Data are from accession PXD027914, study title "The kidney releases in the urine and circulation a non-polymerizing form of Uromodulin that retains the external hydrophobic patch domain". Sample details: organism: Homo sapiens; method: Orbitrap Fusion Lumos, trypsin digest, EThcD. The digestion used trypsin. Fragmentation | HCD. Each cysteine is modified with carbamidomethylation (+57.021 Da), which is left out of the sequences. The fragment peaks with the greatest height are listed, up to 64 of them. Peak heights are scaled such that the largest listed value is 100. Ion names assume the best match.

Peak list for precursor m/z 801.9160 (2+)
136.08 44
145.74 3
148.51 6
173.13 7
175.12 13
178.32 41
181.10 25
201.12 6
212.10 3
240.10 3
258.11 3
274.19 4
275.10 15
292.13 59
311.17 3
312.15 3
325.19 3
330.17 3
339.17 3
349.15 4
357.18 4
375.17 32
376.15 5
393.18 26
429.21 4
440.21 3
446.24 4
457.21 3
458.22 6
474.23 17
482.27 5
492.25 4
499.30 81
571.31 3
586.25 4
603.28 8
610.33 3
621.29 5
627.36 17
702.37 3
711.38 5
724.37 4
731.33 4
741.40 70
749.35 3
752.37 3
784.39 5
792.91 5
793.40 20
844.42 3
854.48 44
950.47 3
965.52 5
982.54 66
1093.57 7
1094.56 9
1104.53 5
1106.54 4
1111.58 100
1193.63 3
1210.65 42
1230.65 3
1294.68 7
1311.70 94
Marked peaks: immonium Y = 136.08, internal TV-CO = 173.13, y1 = 175.12, internal TV = 201.12, internal EQ-H2O = 240.10, internal EQ = 258.11, y2 = 274.19, b2-NH3 = 275.10, b2 = 292.13, internal TVE-H2O = 312.15, internal PQV = 325.19, internal TVE = 330.17, internal VEQ-H2O = 339.17, internal VEQ = 357.18, b3-H2O = 375.17, b3-NH3 = 376.15, b3 = 393.18, internal QTVE = 458.22, b4-H2O = 474.23, y4-NH3 = 482.27, b4 = 492.25, y4 = 499.30, b5-H2O = 603.28, y5-NH3 = 610.33, b5 = 621.29, y5 = 627.36, y12-H2O^2 = 711.38, y6-NH3 = 724.37, b6-H2O = 731.33, y6 = 741.40, b6 = 749.35, parent-H2O^2 = 792.91, parent-NH3^2 = 793.40, b7-H2O = 844.42, y7 = 854.48, y8-NH3 = 965.52, y8 = 982.54, y9-H2O = 1093.57, y9-NH3 = 1094.56, b9 = 1104.53, y9 = 1111.58, y10-NH3 = 1193.63, y10 = 1210.65, y11-NH3 = 1294.68, y11 = 1311.70
First choice: YQTVEQINQPQVR (99%)
Molecular formula: C69H111N21O23
Monoisotopic mass: 1601.8162 Da
Precursor error: +0.8 ppm
Bond coverage: 10 of 12
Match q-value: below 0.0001
Residues whose order the peaks leave open: Y1-Q2, P10-Q11